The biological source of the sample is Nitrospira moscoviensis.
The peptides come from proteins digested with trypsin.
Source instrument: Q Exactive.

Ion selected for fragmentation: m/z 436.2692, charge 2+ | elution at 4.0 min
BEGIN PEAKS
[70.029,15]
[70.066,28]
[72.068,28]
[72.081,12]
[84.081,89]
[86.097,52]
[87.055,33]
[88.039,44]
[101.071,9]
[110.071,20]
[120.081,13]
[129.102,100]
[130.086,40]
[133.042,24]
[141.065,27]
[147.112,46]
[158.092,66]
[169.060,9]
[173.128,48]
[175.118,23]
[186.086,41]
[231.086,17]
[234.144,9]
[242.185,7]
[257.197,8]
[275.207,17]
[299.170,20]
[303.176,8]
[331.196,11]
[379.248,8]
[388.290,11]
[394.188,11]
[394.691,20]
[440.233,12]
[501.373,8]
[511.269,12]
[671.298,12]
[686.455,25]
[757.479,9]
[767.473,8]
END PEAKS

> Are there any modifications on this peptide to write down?
No, nothing to report.

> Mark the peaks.
129.102 (y1-H2O); 84.081 (K-NH3 immonium); 158.092 (a2); 86.097 (L/I immonium); 147.112 (y1); 186.086 (b2); 130.086 (y1-NH3); 87.055 (a1); 686.455 (y6); 299.170 (internal GQL); 275.207 (y2); 388.290 (y3); 101.071 (Q immonium); 169.060 (b2-NH3); 379.248 (y7++); 501.373 (y4); 257.197 (y2-H2O)

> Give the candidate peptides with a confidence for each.
NAGQLIKK
Confidence: 0.99

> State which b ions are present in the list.
b2.

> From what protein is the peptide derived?
ATP synthase gamma chain (atpG, A0A0K2G6Y5), residues 257 to 264.

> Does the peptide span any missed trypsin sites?
It contains 1, located after K7.